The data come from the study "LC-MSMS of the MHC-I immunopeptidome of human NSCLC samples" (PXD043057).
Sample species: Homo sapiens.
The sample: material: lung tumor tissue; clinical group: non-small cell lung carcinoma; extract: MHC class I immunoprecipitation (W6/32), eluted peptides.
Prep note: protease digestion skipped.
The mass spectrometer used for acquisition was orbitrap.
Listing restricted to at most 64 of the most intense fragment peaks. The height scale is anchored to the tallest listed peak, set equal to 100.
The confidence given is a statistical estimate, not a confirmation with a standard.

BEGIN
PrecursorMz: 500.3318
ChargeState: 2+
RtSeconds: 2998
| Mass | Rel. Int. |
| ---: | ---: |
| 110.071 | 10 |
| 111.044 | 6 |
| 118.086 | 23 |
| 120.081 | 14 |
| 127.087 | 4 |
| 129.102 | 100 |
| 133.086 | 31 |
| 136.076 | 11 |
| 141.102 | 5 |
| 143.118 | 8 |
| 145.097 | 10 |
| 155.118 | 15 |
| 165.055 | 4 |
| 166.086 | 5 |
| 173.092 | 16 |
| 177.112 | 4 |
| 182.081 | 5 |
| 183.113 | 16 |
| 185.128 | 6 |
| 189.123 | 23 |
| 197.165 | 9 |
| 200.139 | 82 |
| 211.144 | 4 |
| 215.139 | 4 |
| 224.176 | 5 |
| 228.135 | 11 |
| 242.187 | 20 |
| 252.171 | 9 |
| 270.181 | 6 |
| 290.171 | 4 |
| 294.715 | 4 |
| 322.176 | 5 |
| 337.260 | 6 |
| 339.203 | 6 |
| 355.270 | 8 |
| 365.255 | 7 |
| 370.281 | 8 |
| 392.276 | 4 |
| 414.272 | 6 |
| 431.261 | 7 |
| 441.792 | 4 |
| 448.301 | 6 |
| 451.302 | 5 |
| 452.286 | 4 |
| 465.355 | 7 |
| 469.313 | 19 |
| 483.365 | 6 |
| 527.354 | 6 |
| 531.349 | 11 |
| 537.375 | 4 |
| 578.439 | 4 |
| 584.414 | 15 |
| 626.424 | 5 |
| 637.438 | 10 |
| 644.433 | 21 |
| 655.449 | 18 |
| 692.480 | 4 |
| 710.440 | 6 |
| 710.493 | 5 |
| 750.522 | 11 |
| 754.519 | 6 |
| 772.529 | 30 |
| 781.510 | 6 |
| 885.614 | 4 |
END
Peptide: NLKLKLTAV (99%)
Modifications: none
Calculated mass: 998.6488 Da
Error: +0.2 ppm
Matched intensity: 40%
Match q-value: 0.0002
Protein: Liprin-beta-1 (PPFIBP1, Q86W92)
Position in protein: 178-186
Observed mass: 998.649 Da
Residues whose order the peaks leave open: K5-L6
Marked peaks: 118.09: y1, 189.12: y2, 290.17: y3, 531.35: y5, 644.43: y6, 772.53: y7, 885.61: y8, 228.14: b2, 469.31: b4, 710.49: b6, 441.79: b8^2, 626.42: y6-18, 754.52: y7-18, 339.20: b3-17, 451.30: b4-18, 452.29: b4-17, 692.48: b6-18, 200.14: a2, 355.27: internal-LKL, 370.28: internal-KLK, 414.27: internal-KLTA, 483.37: internal-LKLK